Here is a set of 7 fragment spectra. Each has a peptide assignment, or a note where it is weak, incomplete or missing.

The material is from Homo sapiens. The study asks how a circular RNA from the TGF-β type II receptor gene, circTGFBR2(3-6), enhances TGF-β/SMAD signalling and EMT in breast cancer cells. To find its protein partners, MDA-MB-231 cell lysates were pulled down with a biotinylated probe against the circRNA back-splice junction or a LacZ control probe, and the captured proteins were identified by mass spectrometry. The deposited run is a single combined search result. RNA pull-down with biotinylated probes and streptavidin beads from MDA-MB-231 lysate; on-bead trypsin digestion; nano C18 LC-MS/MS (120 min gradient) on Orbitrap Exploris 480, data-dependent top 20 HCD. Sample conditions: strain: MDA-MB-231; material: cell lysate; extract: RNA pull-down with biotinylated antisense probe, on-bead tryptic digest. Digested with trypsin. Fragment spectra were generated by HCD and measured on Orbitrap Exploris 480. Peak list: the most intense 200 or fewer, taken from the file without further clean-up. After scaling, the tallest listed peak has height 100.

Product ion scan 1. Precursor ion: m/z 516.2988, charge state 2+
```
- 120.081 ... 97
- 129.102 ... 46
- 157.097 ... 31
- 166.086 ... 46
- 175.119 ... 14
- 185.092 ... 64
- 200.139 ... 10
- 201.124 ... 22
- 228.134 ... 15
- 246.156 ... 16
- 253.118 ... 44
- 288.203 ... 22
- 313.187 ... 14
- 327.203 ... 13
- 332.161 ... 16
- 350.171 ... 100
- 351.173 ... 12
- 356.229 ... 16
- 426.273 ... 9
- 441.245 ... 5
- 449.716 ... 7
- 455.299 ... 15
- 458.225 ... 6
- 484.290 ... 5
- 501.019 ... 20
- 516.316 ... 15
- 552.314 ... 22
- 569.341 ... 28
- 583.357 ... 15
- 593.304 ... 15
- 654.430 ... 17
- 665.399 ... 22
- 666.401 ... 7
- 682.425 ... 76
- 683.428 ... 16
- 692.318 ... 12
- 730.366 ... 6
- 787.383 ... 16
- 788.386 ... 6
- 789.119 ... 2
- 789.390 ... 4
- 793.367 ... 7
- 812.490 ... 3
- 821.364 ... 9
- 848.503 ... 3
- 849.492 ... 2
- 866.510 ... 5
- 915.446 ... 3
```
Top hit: KQVVNIPSF, 99%
Chemical formula: C48H78N12O13
Monoisotopic mass: 1030.5811 Da
Mass error: +1.9 ppm
Organism: Homo sapiens
Peptide ends: one end was not made by the enzyme
Fragment ions: 350.171: y_3, 120.081: imm(F), 682.425: b_6, 185.092: internal-PS, 166.086: y_1, 253.118: y_2, 157.097: internal-PS-CO, 569.341: b_5, 552.314: b_5-NH3, 665.399: b_6-NH3, 654.430: a_6, 356.229: b_3, 683.428: b_6 isotope, 332.161: y_3-H2O, 228.134: internal-QV, 455.299: b_4, 313.187: internal-VVN, 327.203: internal-QVV, 351.173: y_3 isotope, 200.139: internal-QV-CO, 426.273: internal-VVNI, 666.401: b_6-NH3 isotope, 441.245: internal-QVVN, 866.510: b_8, 848.503: b_8-H2O

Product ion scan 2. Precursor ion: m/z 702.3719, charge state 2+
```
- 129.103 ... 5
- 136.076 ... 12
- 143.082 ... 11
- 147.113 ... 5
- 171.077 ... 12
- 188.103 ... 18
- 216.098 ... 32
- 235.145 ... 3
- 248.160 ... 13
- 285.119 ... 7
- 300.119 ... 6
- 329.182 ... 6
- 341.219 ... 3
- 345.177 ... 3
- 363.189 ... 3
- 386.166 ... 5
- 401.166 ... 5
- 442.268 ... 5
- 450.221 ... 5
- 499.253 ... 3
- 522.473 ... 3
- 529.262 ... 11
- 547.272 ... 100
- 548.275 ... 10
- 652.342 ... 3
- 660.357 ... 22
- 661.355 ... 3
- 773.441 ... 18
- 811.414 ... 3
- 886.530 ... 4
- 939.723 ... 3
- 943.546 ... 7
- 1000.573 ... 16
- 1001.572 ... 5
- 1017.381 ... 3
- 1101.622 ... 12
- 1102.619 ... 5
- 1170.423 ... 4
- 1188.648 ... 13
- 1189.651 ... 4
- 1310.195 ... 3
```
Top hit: NTSTGGLLLPSDTK, 99%
Chemical formula: C59H102N16O23
Monoisotopic mass: 1402.7304 Da
Mass error: -0.8 ppm
Organism: Homo sapiens
Peptide ends: one end was not made by the enzyme
Fragment ions: 547.272: y_5, 216.098: b_2, 660.357: y_6, 773.441: y_7, 188.103: a_2, 1000.573: y_10, 1188.648: y_12, 248.160: y_2, 1101.622: y_11, 529.262: y_5-H2O, 548.275: y_5 isotope, 285.119: b_3-H2O, 943.546: y_9, 300.119: internal-PSD, 329.182: internal-TGGL, 401.166: internal-PSDT, 147.113: y_1, 1102.619: y_11 isotope, 129.103: y_1-H2O, 386.166: b_4-H2O, 450.221: y_4, 1001.572: y_10 isotope, 1189.651: y_12 isotope, 886.530: y_8, 661.355: y_6 isotope, 345.177: y_3-H2O, 363.189: y_3, 341.219: internal-GGLL

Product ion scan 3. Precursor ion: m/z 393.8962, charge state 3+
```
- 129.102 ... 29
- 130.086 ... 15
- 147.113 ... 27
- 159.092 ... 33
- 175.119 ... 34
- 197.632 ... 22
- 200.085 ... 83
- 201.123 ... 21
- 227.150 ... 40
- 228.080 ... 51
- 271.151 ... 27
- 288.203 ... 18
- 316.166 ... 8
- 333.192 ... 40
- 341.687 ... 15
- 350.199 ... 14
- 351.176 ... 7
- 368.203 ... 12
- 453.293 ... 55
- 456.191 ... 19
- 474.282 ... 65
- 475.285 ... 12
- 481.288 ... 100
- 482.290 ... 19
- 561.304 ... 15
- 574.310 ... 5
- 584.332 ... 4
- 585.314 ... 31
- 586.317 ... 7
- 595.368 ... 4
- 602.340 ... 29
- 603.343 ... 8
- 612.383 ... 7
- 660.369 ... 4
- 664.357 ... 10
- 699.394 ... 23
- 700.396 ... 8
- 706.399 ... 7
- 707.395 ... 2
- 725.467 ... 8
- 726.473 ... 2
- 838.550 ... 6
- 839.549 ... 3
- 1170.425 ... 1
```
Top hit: NRPIPQWIR, 99%
Chemical formula: C54H86N18O12
Monoisotopic mass: 1178.6673 Da
Mass error: -0.4 ppm
Peptide ends: one end was not made by the enzyme
Fragment ions: 481.288: b_4, 474.282: y_3, 453.293: a_4, 175.119: y_1, 159.092: imm(W), 585.314: y_4-NH3, 602.340: y_4, 271.151: b_2, 699.394: y_5, 482.290: b_4 isotope, 288.203: y_2, 341.687: y_5-NH3++, 350.199: y_5++, 368.203: b_3, 475.285: y_3 isotope, 700.396: y_5 isotope, 603.343: y_4 isotope, 586.317: y_4-NH3 isotope, 706.399: b_6, 351.176: b_3-NH3, 584.332: y_4-H2O

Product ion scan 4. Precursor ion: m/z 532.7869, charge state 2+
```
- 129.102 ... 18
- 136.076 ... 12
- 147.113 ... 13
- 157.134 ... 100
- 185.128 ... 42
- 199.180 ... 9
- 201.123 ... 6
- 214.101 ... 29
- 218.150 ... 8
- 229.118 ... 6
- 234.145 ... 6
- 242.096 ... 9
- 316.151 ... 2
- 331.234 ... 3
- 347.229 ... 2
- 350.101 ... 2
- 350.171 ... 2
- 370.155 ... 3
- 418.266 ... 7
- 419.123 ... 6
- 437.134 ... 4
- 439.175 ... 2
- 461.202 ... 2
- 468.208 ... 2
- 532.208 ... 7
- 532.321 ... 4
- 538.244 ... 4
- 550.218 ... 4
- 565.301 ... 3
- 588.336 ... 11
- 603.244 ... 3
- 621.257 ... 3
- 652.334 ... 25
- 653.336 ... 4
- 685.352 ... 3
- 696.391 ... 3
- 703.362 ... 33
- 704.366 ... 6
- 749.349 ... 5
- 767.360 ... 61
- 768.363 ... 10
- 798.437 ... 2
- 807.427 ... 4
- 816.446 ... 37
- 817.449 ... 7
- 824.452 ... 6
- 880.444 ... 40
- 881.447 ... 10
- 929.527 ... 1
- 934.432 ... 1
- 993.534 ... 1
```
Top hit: ALIDSM[+15.9949]SLAK, 99%
Chemical formula: C45H81N11O16S
Monoisotopic mass: 1063.5583 Da
Mass error: +0.8 ppm
Organism: Homo sapiens
Peptide ends: one end was not made by the enzyme
Fragment ions: 157.134: a_2, 767.360: y_7, 185.128: b_2, 880.444: y_8, 816.446: y_8-CH4SO, 703.362: y_7-CH4SO, 652.334: y_6, 129.102: y_1-H2O, 147.113: y_1, 588.336: y_6-CH4SO, 768.363: y_7 isotope, 881.447: y_8 isotope, 218.150: y_2, 418.266: y_4, 817.449: y_8-CH4SO isotope, 704.366: y_7-CH4SO isotope, 229.118: internal-ID, 201.123: y_2-NH3, 749.349: y_7-H2O, 653.336: y_6 isotope, 437.134: internal-DSM[+15.9949]S, 331.234: y_3, 565.301: y_5, 350.101: internal-DSM[+15.9949], 316.151: internal-IDS, 929.527: y_9-CH4SO, 993.534: y_9

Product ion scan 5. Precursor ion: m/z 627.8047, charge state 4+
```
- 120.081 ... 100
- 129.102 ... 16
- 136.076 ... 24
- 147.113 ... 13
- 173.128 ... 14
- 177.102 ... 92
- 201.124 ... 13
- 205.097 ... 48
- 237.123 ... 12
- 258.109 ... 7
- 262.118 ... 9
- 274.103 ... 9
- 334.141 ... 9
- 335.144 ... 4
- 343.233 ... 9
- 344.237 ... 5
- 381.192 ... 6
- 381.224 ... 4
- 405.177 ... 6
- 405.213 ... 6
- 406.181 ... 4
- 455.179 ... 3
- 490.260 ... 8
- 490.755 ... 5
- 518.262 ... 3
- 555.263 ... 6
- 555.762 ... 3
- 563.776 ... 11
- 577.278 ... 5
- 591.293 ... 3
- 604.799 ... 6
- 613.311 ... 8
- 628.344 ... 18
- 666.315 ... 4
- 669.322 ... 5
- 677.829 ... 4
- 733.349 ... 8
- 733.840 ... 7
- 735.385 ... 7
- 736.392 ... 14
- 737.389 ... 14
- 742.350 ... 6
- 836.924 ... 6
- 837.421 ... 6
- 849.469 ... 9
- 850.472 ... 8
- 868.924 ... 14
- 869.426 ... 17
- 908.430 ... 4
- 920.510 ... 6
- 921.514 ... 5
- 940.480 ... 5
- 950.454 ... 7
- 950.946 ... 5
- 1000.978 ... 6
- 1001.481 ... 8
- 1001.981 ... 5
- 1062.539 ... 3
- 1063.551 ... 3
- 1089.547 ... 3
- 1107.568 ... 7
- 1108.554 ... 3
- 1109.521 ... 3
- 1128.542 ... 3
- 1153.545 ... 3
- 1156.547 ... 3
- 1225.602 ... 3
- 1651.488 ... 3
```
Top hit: GFGFVTYAT[-18.0106]VEEVDAAM[+15.9949]NARPHK, 80%; else GFGFVTYATVE[-18.0106]EVDAAM[+15.9949]NARPHK, 5%
Fragment ions, taking the likeliest candidate: 120.081: imm(F), 177.102: a_2, 205.097: b_2, 136.076: imm(Y), 869.426: y_16++ isotope, 129.102: y_1-H2O, 173.128: internal-VT-CO, 868.924: y_16++, 147.113: y_1, 201.124: internal-VT, 563.776: y_10++, 262.118: b_3, 733.349: y_13-H2O++, 1001.481: y_18++ isotope, 613.311: y_11++, 950.454: y_17++, 258.109: internal-DAA, 733.840: y_13-NH3++, 1000.978: y_18++, 405.213: internal-GFVT, 555.263: y_10-NH3++, 837.421: y_16-CH4SO++ isotope, 836.924: y_16-CH4SO++, 742.350: y_13++, 604.799: y_11-NH3++, 1001.981: y_18++ 2nd isotope, 669.322: y_12-NH3++, 940.480: y_8, 381.224: y_3, 908.430: b_9-H2O, 677.829: y_12++, 1062.539: y_10-CH4SO, 1109.521: y_10-NH3, 591.293: b_6-H2O, 555.762: y_10-NH3++ isotope, 1225.602: y_11, 1063.551: y_10-CH4SO isotope

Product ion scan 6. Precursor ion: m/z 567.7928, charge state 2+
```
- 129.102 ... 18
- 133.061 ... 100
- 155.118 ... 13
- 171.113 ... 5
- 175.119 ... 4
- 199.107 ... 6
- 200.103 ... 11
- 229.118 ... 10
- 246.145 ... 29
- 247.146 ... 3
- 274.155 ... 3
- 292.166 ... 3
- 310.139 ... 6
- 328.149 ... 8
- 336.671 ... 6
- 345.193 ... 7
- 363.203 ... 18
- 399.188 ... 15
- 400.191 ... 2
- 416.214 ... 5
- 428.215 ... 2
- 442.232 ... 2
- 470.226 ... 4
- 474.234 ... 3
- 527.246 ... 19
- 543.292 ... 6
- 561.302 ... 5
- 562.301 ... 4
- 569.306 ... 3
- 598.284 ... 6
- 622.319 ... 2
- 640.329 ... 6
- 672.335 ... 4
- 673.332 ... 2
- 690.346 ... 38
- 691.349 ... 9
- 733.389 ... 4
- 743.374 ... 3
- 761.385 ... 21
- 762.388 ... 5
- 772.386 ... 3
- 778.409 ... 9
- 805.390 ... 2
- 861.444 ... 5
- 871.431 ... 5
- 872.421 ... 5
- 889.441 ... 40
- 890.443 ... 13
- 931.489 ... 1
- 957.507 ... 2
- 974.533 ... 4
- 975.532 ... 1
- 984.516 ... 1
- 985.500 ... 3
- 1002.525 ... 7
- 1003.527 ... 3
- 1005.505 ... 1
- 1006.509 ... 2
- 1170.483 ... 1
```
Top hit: KYAPTEAQLN, 99%
Chemical formula: C50H79N13O17
Monoisotopic mass: 1133.5717 Da
Mass error: -0.6 ppm
Organism: Homo sapiens
Peptide ends: one end was not made by the enzyme
Fragment ions: 133.061: y_1, 889.441: b_8, 690.346: b_6, 246.145: y_2, 761.385: b_7, 527.246: internal-PTEAQ, 363.203: b_3, 399.188: internal-APTE, 890.443: b_8 isotope, 200.103: internal-AQ, 229.118: y_2-NH3, 691.349: b_6 isotope, 328.149: internal-PTE, 345.193: b_3-H2O, 1002.525: b_9, 640.329: internal-PTEAQL, 310.139: internal-PTE-H2O, 336.671: b_6-H2O++, 543.292: b_5-H2O, 199.107: internal-PT, 872.421: b_8-NH3, 861.444: a_8, 871.431: b_8-H2O, 171.113: internal-PT-CO, 561.302: b_5, 762.388: b_7 isotope, 974.533: a_9, 672.335: b_6-H2O, 733.389: a_7, 772.386: y_7, 743.374: b_7-H2O, 1003.527: b_9 isotope, 292.166: b_2, 247.146: y_2 isotope, 274.155: b_2-H2O, 985.500: b_9-NH3, 442.232: internal-EAQL, 400.191: internal-APTE isotope, 673.332: b_6-H2O isotope, 428.215: y_4-NH3, 984.516: b_9-H2O, 975.532: a_9 isotope

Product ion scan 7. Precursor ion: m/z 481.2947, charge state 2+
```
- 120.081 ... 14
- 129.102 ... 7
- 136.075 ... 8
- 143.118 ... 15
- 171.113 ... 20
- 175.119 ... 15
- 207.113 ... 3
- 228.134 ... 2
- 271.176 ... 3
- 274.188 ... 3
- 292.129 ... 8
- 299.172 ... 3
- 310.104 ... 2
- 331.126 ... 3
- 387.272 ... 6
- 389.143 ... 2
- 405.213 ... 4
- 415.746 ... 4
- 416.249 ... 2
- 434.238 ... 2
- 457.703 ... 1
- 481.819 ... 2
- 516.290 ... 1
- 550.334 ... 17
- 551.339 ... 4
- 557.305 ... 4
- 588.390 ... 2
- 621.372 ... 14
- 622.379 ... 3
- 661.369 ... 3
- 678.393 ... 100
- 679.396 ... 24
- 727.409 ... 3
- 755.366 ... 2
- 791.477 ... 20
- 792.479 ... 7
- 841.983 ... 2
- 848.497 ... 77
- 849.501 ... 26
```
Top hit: IGIGAYLVR, 99%
Chemical formula: C45H76N12O11
Monoisotopic mass: 960.5757 Da
Mass error: -0.8 ppm
Peptide ends: one end was not made by the enzyme
Fragment ions: 678.393: y_6, 848.497: y_8, 849.501: y_8 isotope, 679.396: y_6 isotope, 171.113: b_2, 791.477: y_7, 550.334: y_4, 175.119: y_1, 143.118: a_2, 621.372: y_5, 136.075: imm(Y), 292.129: internal-GAY, 792.479: y_7 isotope, 387.272: y_3, 557.305: b_6-H2O, 405.213: internal-IGAY, 551.339: y_4 isotope, 622.379: y_5 isotope, 661.369: y_6-NH3, 274.188: y_2, 299.172: internal-GIGA, 228.134: internal-GIG